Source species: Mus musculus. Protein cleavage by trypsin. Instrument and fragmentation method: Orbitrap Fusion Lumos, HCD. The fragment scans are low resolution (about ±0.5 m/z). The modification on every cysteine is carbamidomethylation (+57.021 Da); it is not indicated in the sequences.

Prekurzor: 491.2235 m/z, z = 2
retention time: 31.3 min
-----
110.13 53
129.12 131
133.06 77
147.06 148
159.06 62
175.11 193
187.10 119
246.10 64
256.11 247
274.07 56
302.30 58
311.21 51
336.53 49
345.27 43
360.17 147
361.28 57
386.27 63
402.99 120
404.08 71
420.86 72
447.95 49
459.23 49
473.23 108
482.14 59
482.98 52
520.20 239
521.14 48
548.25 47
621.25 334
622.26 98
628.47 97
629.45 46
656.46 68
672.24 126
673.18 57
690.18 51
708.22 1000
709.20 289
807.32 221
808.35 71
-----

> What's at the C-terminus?
Arginine [R].

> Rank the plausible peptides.
- SSVSTCGAGR	almost certain

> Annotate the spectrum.
360.17 is y4 | 520.20 is y5 | 621.25 is y6 | 311.21 is y6++ | 708.22 is y7 | 274.07 is b3 | 622.26 is b6 | 690.18 is y7-H2O | 256.11 is b3-H2O | 147.06 is a2 | 246.10 is a3 | 175.11 is y1 or b2 | 807.32 is y8 or b9 | 521.14 is y5 iso1 | 709.20 is y7 iso1

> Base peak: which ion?
The signal at m/z 708.22 is annotated y7: the last 7 residues (STCGAGR), charge 1+.

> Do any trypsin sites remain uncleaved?
None were missed.

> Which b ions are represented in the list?
b3 and b6.

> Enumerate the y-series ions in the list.
y4, y5, y6 and y7.